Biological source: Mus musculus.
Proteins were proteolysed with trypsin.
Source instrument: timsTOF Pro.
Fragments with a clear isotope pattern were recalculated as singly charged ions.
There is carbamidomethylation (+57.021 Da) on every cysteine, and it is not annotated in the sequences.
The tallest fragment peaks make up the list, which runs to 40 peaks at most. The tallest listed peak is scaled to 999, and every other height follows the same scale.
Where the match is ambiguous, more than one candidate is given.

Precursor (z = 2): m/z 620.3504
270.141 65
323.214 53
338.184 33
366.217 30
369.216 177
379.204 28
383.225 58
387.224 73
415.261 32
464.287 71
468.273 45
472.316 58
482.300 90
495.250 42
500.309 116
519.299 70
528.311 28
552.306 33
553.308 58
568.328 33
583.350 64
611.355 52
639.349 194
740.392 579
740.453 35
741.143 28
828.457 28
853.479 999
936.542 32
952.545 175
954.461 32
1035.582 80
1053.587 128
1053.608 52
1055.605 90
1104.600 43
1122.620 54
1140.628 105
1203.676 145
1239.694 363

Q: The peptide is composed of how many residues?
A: 10 amino acid residues.

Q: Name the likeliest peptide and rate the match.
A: VSTVLTSK(+86.04)YR (highly likely, 90%)

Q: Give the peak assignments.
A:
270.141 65 b3-H2O
323.214 53 ?
338.184 33 y2
366.217 30 ?
369.216 177 b4-H2O
379.204 28 ?
383.225 58 ?
387.224 73 b4
415.261 32 ?
464.287 71 ?
468.273 45 ?
472.316 58 a5
482.300 90 b5-H2O
495.250 42 ?
500.309 116 b5
519.299 70 ?
528.311 28 ?
552.306 33 y3
553.308 58 ?
568.328 33 ?
583.350 64 b6-H2O
611.355 52 precursor-H2O^2
639.349 194 y4
740.392 579 y5
740.453 35 ?
741.143 28 ?
828.457 28 ?
853.479 999 y6
936.542 32 ?
952.545 175 y7
954.461 32 ?
1035.582 80 y8-H2O
1053.587 128 y8
1053.608 52 ?
1055.605 90 ?
1104.600 43 ?
1122.620 54 y9-H2O
1140.628 105 y9
1203.676 145 ?
1239.694 363 precursor

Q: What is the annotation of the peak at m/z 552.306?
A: The peak at m/z 552.306 belongs to y3, i.e. the last 3 residues (KYR), charge 1+.

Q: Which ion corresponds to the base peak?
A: Identity of m/z 853.479: y6 - the last 6 residues (LTSKYR), charge 1+.

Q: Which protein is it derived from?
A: Hemoglobin subunit alpha (Hba, P01942), residues 133 to 142; it is shared, with other genes numbering 7.

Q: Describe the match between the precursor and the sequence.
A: Taking 620.3508 as the calculated m/z, the error equals -0.6 ppm.